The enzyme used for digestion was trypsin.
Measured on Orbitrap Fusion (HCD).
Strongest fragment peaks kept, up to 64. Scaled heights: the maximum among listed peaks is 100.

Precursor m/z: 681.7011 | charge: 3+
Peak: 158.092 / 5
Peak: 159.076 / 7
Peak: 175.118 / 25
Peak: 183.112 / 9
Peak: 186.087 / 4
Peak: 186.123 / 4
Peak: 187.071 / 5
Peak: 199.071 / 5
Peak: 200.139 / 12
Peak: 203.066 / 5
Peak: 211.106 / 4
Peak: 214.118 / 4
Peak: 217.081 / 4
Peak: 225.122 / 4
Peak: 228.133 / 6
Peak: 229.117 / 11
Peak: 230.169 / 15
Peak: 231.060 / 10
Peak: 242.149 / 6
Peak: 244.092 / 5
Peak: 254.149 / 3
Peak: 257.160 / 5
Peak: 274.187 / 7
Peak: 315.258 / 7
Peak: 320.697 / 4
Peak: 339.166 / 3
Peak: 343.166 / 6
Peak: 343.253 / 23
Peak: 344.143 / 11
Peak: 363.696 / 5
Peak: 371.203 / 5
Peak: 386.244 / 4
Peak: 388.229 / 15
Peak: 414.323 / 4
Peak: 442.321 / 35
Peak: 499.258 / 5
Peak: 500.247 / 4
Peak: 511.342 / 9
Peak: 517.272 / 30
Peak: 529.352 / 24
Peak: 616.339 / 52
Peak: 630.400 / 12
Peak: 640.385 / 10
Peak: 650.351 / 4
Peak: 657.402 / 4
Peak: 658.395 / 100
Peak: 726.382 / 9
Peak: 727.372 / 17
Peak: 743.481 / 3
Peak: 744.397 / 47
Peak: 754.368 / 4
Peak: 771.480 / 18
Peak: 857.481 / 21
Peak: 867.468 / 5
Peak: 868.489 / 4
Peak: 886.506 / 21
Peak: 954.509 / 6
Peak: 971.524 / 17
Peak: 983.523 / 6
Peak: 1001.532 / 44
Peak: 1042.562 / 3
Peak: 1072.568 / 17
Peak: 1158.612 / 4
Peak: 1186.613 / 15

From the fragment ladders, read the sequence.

Neutral mass 2042.081 Da (precursor m/z 681.7011, 3+).

y series from the C-terminal end, starting value H2O + H+ (19.018):
y1 175.118: +156.100 = R
y2 274.187: +99.069 = V
y3 388.229: +114.042 = N
y4 517.272: +129.043 = E
y5 616.339: +99.067 = V
y6 744.397: +128.058 = Q
y7 857.481: +113.084 = L/I
y8 971.524: +114.043 = N
y9 1042.562: +71.038 = A
Delta mass, final y ion to intact peptide (MH+): 1000.53 = residues left unassigned

b series, reading in from the N-terminus, initial value a proton (1.007):
b1 343.253: +342.246 = L/I with the terminal +229.16
b2 442.321: +99.068 = V
b3 529.352: +87.031 = S
b4 658.395: +129.043 = E
b5 771.480: +113.085 = L/I
b6 886.506: +115.026 = D
b7 1001.532: +115.026 = D
b8 1072.568: +71.036 = A
b9 1186.613: +114.045 = N

The matched peptide reads [+229.1629]-LVSELDDANLQVENVR and has a calculated mass of 2042.085 Da. The steps do not tell L from I, so the letters chosen there are not shown by the ladders.

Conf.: 99%
Fragment matches: 158.092 (y1-NH3); 159.076 (int DA-CO); 175.118 (y1); 186.087 (int AN); 186.123 (int NV-CO); 187.071 (int DA); 199.071 (int SE-H2O); 200.139 (int NL-CO); 203.066 (int DD-CO); 214.118 (int NV); 217.081 (int SE); 228.133 (int NL); 229.117 (int LD); 230.169 (tag ion); 231.060 (int DD); 242.149 (int LQ); 244.092 (int EN); 257.160 (y2-NH3); 274.187 (y2); 315.258 (a1); 343.253 (b1); 344.143 (int LDD); 363.696 (y6-H2O++); 371.203 (y3-NH3); 388.229 (y3); 414.323 (a2); 442.321 (b2); 499.258 (y4-H2O); 500.247 (y4-NH3); 511.342 (b3-H2O); 517.272 (y4); 529.352 (b3); 616.339 (y5); 630.400 (a4); 640.385 (b4-H2O); 658.395 (b4); 726.382 (y6-H2O); 727.372 (y6-NH3); 743.481 (a5); 744.397 (y6); 771.480 (b5); 857.481 (y7); 868.489 (b6-H2O); 886.506 (b6); 971.524 (y8); 983.523 (b7-H2O); 1001.532 (b7); 1042.562 (y9); 1072.568 (b8); 1158.612 (a9); 1186.613 (b9)